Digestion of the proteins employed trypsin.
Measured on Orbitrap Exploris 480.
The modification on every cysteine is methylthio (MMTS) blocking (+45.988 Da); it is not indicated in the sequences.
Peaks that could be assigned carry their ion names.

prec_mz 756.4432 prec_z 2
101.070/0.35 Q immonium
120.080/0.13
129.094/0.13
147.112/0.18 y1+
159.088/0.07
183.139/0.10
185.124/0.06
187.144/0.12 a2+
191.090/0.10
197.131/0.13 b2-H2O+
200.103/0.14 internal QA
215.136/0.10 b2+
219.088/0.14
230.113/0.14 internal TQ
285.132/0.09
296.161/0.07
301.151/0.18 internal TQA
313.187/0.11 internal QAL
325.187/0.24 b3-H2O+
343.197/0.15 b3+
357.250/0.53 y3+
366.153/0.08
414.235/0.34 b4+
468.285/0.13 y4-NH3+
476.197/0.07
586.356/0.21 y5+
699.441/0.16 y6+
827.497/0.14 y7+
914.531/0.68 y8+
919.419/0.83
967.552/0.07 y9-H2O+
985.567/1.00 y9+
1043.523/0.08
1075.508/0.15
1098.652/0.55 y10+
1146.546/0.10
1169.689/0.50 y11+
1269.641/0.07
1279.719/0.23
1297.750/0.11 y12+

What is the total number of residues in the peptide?
Length: 14 residues.

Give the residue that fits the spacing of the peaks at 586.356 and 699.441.
Gap: 113.085 | Match: leucine or isoleucine (L/I) | Residue mass: 113.084

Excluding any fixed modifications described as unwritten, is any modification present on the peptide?
Negative.

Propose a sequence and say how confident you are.
LTQALASQLTQPIK
Confidence in the match: 99%

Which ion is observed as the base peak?
You are looking at y9+ at m/z 985.567, which corresponds to the last 9 residues (ASQLTQPIK), charge 1+.

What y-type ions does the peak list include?
y1, y3, y5, y6, y7, y8, y9, y10, y11 and y12.

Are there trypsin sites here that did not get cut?
None present.